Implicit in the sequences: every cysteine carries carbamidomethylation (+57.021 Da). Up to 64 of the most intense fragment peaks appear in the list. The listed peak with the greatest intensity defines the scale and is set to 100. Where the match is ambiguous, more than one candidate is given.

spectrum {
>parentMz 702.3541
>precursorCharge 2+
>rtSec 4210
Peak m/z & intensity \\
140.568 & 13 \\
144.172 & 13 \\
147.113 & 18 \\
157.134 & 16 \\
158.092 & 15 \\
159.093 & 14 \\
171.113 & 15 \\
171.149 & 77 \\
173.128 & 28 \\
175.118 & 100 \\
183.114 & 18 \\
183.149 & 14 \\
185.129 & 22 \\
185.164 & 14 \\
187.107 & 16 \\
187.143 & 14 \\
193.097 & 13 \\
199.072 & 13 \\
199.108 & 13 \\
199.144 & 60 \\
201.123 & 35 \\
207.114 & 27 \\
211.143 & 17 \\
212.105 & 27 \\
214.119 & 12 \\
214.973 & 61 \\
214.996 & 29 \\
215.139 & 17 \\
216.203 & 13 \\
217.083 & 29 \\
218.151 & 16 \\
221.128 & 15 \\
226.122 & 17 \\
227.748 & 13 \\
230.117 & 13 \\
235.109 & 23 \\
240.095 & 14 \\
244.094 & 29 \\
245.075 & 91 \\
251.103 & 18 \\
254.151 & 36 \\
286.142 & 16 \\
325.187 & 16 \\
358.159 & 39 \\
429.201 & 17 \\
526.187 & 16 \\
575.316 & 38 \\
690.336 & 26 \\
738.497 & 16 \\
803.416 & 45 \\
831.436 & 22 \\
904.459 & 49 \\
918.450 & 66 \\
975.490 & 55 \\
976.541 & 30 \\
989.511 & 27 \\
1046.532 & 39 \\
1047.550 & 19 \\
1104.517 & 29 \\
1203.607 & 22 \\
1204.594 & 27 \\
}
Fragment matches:
y1: 175.118
y5: 575.316
y6: 690.336
y7: 803.416
y8: 904.459
y9: 975.490
y10: 1046.532
b2: 245.075
b3: 358.159
b4: 429.201
y1-NH3: 158.092
a2: 217.083
Rank 1: DQ[+0.9840]LAATIDSLAER
Match confidence: very high
Formula: C58H98N16O24 | Calculated monoisotopic mass: 1402.6940 Da | Mass error: -0.2 ppm | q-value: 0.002 | Neutral mass: 1402.694 Da

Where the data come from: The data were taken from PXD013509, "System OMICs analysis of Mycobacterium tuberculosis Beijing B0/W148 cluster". The sample was sourced from Mycobacterium tuberculosis. Cells grown statically in Middlebrook 7H9 with OADC, bead-beating lysis, SDS/DTT, 1D SDS-PAGE, in-gel trypsin digestion (fractionated or total load), C18 cleanup; nano-LC C18 with Q Exactive HF, data-dependent top-25 HCD. The proteins had been digested by trypsin.